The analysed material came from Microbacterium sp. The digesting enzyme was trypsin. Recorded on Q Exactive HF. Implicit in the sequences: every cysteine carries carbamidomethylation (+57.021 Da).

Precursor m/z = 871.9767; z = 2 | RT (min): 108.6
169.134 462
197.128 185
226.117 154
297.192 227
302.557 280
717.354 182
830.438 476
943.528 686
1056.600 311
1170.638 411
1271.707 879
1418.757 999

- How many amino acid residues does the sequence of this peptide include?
  A total of 16 residues.

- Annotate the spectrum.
  1418.757 is y12, 1271.707 is y11, 943.528 is y8, 830.438 is y7, 169.134 is internal PV-CO, 1170.638 is y10, 1056.600 is y9, 197.128 is internal PV, 717.354 is y6, 226.117 is b3

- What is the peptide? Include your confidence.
  AGPVFTNILLADEINR 99%

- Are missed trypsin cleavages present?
  None.

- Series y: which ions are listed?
  y6, y7, y8, y9, y10, y11 and y12.

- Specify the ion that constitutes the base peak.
  For m/z 1418.757, the assignment is y12: the last 12 residues (FTNILLADEINR), charge 1+.